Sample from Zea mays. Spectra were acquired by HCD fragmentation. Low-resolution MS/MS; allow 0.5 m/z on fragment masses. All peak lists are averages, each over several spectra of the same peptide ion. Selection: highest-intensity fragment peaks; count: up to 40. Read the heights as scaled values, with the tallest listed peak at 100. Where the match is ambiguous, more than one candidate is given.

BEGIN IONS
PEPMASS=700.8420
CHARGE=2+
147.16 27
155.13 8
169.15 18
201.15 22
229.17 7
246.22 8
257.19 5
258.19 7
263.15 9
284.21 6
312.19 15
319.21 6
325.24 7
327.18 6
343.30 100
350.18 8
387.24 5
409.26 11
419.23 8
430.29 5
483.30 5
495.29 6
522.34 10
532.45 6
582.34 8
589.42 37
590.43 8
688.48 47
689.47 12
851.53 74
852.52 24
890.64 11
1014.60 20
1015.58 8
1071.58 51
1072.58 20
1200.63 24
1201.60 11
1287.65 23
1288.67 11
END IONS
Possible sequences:
1) LSEGYYVMDPVK	0.99
Modifications: none | Monoisotopic mass: 1399.6694 Da | Share of listed intensity explained: 82% | Cleavages seen: 10 of 11
Fragment ions: 147.16 = y1 | 201.15 = b2 | 229.17 = y2-NH3 | 246.22 = y2 | 312.19 = b3-H2O | 325.24 = y3-H2O | 343.30 = y3 | 387.24 = b4 | 522.34 = a5 | 532.45 = b5-H2O | 589.42 = y5 | 590.43 = y5 M+1 | 688.48 = y6 | 689.47 = y6 M+1 | 851.53 = y7 | 852.52 = y7 M+1 | 1014.60 = y8 | 1015.58 = y8 M+1 | 1071.58 = y9 | 1072.58 = y9 M+1 | 1200.63 = y10 | 1201.60 = y10 M+1 | 1287.65 = y11 | 1288.67 = y11 M+1